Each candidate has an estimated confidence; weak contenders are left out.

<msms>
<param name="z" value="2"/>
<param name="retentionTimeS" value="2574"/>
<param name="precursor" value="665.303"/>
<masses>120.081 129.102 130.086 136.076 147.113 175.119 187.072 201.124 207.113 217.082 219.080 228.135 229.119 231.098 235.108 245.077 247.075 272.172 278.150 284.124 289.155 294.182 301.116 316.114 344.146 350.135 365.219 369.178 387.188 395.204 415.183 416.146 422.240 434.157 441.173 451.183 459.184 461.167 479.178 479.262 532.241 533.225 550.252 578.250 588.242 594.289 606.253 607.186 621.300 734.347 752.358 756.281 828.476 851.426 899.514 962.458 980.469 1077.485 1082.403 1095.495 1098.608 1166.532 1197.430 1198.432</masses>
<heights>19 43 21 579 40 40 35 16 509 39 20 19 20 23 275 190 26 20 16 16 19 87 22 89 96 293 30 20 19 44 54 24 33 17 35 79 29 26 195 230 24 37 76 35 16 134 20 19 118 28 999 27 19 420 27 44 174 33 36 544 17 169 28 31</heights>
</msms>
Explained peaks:
147.113,y_1
294.182,y_2
365.219,y_3
422.240,y_4
479.262,y_5
594.289,y_6
752.358,y_8
851.426,y_9
980.469,y_10
1095.495,y_11
1166.532,y_12
235.108,b_2
350.135,b_3
479.178,b_4
578.250,b_5
129.102,y_1-H2O
130.086,y_1-NH3
734.347,y_8-H2O
962.458,y_10-H2O
1077.485,y_11-H2O
461.167,b_4-H2O
207.113,a_2
451.183,a_4
550.252,a_5
187.072,int. AD
201.124,int. EV-CO
217.082,int. DE-CO
229.119,int. EV
245.077,int. DE
301.116,int. ADGG
316.114,int. ADE
344.146,int. DEV
387.188,int. EVSA
415.183,int. ADEV
120.081,immonium F
136.076,immonium Y
Interpretation: YADEVSADGGAFK
Confidence in the match: firm
Lower-ranked matches: none close
Modified residues: none
Calculated monoisotopic mass: 1328.5885 Da
Explained intensity: 88%
Cleavages seen: 11 of 12
Measured neutral mass: 1328.591 Da

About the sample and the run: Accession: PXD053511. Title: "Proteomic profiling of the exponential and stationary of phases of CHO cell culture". Organism: Cricetulus griseus. Experimental condition: strain: CHO-K1GS (non-antibody producing); material: cell pellet; medium: CD FortiCHO with 4 mM L-glutamine; treatment: cycloheximide before harvest; dose: 100 µg/ml for 5 min; time: 96 h (exponential phase). The enzyme used for digestion was trypsin. MS instrument: Orbitrap Eclipse | fragmentation: HCD.